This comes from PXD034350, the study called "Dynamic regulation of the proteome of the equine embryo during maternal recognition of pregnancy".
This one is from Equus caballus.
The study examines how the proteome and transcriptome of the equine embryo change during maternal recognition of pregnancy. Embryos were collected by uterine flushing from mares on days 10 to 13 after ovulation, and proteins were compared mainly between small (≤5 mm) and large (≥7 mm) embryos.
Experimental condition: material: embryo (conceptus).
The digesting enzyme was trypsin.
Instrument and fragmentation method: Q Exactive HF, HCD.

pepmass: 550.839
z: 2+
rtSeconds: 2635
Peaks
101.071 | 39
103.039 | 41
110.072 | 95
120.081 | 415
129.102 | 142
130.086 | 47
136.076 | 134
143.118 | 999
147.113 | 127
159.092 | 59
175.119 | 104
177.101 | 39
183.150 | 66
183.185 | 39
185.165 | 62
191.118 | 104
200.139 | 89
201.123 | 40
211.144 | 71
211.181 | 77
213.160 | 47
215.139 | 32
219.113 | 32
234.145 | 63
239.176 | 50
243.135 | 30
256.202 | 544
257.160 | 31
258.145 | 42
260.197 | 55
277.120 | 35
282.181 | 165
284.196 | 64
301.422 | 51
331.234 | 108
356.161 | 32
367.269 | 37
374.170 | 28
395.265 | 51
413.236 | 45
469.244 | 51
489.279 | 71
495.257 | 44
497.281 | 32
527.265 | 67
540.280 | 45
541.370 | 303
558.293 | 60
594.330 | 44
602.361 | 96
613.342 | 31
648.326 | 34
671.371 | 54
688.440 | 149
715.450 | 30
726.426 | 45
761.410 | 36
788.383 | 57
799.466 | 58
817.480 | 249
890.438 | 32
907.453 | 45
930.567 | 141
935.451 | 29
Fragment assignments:
y1: 147.11
y2: 260.20
y3: 331.23
y5: 541.37
y6: 688.44
y7: 817.48
y8: 930.57
b2: 284.20
b3: 413.24
y1-H2O: 129.10
y1-NH3: 130.09
y7-H2O: 799.47
a1: 143.12
a2: 256.20
internal PL-CO: 183.15
internal PL: 211.14
internal LE-CO: 215.14
internal LE: 243.14
internal EF: 277.12
internal PLA: 282.18
internal EFP-H2O: 356.16
internal EFP: 374.17
internal PLAL: 395.27
imm F: 120.08
Top hit: [Carbamidomethyl]-LLEFPLALK, good
Modified residues: carbamidomethylation on the N-terminus
Chemical formula: C54H89N11O13
Calculated monoisotopic mass: 1099.6641 Da
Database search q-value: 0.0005
Order not fixed by the main ion series: P5-L6